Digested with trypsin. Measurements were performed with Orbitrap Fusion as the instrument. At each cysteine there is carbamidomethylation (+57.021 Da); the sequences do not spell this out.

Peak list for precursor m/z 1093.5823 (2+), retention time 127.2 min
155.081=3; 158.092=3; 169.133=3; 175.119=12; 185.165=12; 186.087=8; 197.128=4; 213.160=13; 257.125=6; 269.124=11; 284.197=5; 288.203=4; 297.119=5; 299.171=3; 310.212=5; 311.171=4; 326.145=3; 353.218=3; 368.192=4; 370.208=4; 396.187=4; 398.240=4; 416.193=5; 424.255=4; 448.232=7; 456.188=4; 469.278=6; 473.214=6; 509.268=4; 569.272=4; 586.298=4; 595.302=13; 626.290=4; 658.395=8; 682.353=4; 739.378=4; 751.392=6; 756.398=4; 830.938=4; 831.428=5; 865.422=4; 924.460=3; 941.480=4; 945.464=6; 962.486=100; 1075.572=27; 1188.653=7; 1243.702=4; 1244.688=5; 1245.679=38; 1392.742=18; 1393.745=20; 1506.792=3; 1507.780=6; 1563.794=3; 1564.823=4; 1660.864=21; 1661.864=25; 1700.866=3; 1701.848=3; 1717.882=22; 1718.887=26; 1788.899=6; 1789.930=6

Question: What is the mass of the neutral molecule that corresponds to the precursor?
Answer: 2185.150 Da, i.e. (m/z − 1.00728) × 2.

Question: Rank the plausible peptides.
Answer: VIANAGPGNFGLLPNGVFCLR
ID confidence: secure
Next best: none close

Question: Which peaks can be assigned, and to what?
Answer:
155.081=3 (int(GP)); 158.092=3 (y1-NH3); 169.133=3 (unassigned); 175.119=12 (y1); 185.165=12 (a2); 186.087=8 (int(AN)); 197.128=4 (unassigned); 213.160=13 (b2); 257.125=6 (int(ANA)); 269.124=11 (int(PGN)); 284.197=5 (b3); 288.203=4 (y2); 297.119=5 (unassigned); 299.171=3 (int(IAN)); 310.212=5 (unassigned); 311.171=4 (unassigned); 326.145=3 (int(GPGN)); 353.218=3 (unassigned); 368.192=4 (int(PNGV)); 370.208=4 (int(IANA)); 396.187=4 (unassigned); 398.240=4 (b4); 416.193=5 (int(PGNF)); 424.255=4 (unassigned); 448.232=7 (y3); 456.188=4 (unassigned); 469.278=6 (b5); 473.214=6 (int(PGNFG)); 509.268=4 (b6-NH3); 569.272=4 (unassigned); 586.298=4 (int(PGNFGL)); 595.302=13 (y4); 626.290=4 (unassigned); 658.395=8 (unassigned); 682.353=4 (unassigned); 739.378=4 (unassigned); 751.392=6 (y6); 756.398=4 (unassigned); 830.938=4 (y15²⁺); 831.428=5 (unassigned); 865.422=4 (unassigned); 924.460=3 (b10-NH3); 941.480=4 (b10); 945.464=6 (y8-NH3); 962.486=100 (y8); 1075.572=27 (y9); 1188.653=7 (y10); 1243.702=4 (unassigned); 1244.688=5 (unassigned); 1245.679=38 (y11); 1392.742=18 (y12); 1393.745=20 (y12 iso1); 1506.792=3 (y13); 1507.780=6 (unassigned); 1563.794=3 (y14); 1564.823=4 (unassigned); 1660.864=21 (y15); 1661.864=25 (y15 iso1); 1700.866=3 (y16-NH3); 1701.848=3 (unassigned); 1717.882=22 (y16); 1718.887=26 (y16 iso1); 1788.899=6 (unassigned); 1789.930=6 (unassigned)